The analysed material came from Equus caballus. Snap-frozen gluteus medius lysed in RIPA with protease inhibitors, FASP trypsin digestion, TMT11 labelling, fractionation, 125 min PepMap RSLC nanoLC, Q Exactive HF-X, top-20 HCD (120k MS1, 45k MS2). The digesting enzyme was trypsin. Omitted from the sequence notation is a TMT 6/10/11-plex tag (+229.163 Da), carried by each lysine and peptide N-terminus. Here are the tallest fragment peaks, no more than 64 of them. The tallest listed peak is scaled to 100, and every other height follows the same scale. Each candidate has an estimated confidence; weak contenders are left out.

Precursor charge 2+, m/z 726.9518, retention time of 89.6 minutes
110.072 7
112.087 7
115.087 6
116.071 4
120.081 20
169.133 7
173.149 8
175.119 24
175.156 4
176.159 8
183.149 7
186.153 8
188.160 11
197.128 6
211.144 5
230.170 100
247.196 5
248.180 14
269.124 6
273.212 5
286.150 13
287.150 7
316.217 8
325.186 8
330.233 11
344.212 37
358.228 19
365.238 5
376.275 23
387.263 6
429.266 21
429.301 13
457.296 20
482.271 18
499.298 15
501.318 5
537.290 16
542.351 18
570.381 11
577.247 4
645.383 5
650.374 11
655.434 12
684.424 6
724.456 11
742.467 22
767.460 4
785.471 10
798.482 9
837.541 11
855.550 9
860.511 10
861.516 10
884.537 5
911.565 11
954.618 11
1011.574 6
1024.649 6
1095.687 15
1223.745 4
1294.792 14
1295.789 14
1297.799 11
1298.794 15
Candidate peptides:
- QALLSLVPVQR [99%]
Molecular formula: C63[13C]4H118N17[15N]O17 | Monoisotopic mass: 1451.9027 Da | Precursor mass error: -9.4 ppm | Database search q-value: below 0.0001 | Protein match: Anion exchange protein (SLC4A1, Q2Z1P9) | Protein positions: 347-357
Fragment annotation:
mz,ion
175.119,y1+ +R
499.298,y4+ +PVQ
798.482,y7+ +SLV
911.565,y8+ +L
1024.649,y9+ +L
1095.687,y10+ +A
358.228,b1+ +Q
429.266,b2+ +A
542.351,b3+ +L
655.434,b4+ +L
742.467,b5+ +S
855.550,b6+ +L
954.618,b7+ +V
286.150,y2-NH3+
482.271,y4-NH3+
724.456,b5-H2O+
837.541,b6-H2O+
330.233,a1+
325.186,int(PVQ)
112.087,immonium R-NH3
230.170,intact tag